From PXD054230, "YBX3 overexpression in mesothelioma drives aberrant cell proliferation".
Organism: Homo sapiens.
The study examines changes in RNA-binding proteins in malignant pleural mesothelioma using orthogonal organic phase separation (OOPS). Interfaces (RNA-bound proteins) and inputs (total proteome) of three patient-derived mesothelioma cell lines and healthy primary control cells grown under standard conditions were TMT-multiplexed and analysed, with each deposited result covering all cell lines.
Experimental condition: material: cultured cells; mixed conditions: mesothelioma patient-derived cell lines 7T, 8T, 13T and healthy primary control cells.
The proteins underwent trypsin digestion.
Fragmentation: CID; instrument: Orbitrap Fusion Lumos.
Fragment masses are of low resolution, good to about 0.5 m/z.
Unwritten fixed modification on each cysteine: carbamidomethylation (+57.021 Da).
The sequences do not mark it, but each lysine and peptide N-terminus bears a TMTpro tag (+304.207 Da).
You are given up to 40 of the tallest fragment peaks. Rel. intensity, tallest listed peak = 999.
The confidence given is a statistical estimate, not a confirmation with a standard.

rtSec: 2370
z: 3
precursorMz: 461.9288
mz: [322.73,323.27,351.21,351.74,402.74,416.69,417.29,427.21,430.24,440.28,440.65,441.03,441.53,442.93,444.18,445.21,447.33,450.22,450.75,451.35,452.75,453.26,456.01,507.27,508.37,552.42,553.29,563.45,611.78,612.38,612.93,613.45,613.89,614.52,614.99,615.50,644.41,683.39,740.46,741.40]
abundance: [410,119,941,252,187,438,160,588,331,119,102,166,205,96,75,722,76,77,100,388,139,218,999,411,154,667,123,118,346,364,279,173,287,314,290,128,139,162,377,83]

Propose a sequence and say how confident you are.
* AMHGMTK (99%)

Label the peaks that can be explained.
451.35 (y1) | 552.42 (y2) | 683.39 (y3) | 740.46 (y4) | 507.27 (b2) | 644.41 (b3) | 322.73 (b3²⁺) | 351.21 (b4²⁺) | 416.69 (b5²⁺) | 456.01 (parent-H2O³⁺) | 508.37 (b2 iso1) | 553.29 (y2 iso1) | 741.40 (y4 iso1)

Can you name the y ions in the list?
y1, y2, y3 and y4.

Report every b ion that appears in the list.
b2, b3, b4 and b5.